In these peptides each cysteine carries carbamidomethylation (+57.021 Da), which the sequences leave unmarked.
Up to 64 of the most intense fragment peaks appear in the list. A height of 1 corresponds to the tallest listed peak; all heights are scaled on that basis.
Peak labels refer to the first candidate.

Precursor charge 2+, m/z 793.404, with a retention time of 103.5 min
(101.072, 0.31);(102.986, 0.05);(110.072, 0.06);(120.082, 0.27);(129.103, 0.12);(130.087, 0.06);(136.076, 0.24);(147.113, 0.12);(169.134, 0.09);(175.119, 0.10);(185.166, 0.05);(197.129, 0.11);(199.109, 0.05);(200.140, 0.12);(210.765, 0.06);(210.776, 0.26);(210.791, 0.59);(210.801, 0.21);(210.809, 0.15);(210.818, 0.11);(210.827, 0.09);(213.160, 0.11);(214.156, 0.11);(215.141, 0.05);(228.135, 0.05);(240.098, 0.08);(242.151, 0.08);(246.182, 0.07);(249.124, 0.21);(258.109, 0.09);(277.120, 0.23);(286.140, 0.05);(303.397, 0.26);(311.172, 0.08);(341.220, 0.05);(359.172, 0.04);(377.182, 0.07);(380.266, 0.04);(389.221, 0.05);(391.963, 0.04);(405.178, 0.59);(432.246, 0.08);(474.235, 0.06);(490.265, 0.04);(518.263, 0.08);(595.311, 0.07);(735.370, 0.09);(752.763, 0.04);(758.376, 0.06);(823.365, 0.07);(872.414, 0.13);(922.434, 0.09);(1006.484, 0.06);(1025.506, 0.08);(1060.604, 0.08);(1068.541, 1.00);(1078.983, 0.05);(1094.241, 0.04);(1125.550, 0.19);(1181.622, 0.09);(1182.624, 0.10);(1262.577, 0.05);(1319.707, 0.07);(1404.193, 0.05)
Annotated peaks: 147.113 [y1]; 246.182 [y2]; 432.246 [y4]; 595.311 [y5]; 758.376 [y6]; 872.414 [y7]; 1068.541 [y9]; 1181.622 [y10]; 277.120 [b2]; 405.178 [b3]; 518.263 [b4]; 129.103 [y1-H2O]; 130.087 [y1-NH3]; 249.124 [a2]; 377.182 [a3]; 490.265 [a4]; 169.134 [int(PV-CO)]; 197.129 [int(PV)]; 214.156 [int(QL-CO)]; 240.098 [int(EQ-H2O)]; 242.151 [int(QL)]; 258.109 [int(EQ)]; 286.140 [int(GEV)]; 311.172 [int(PVN)]; 474.235 [int(PVNY)]; 101.072 [imm(Q)]; 120.082 [imm(F)]; 136.076 [imm(Y)]; 1182.624 [y10 M+1]
First choice: FEQLPVNYYGEVK
How sure: high
Elemental formula: C75H108N16O22
Monoisotopic mass: 1584.7824 Da
Matched intensity: 57%

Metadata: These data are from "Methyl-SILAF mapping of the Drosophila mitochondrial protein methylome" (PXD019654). Species sampled: Drosophila melanogaster. Proteolytic enzyme: trypsin. MS2 fragmentation method: HCD.